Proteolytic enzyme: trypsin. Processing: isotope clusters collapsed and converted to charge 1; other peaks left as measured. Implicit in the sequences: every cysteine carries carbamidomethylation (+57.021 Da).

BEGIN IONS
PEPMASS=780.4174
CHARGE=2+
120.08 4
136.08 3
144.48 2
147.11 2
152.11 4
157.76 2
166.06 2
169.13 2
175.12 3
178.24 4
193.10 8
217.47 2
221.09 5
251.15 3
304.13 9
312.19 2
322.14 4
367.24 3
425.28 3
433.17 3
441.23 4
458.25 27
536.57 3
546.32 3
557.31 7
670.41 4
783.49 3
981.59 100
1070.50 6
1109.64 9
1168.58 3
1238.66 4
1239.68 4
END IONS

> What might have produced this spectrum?
GYTEQPTLLVPWR (very high, 99%)

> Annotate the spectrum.
y8	981.59
y3	458.25
b3-H2O	304.13
y9	1109.64
a2	193.10
y4	557.31
b2	221.09
b3	322.14
y5	670.41
y3-NH3	441.23
b4-H2O	433.17
Y immonium	136.08
y1	175.12
y9-H2O 2+	546.32
y6	783.49
int(PTLL)	425.28
int(PTL)	312.19

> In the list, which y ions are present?
y1, y3, y4, y5, y6, y8 and y9.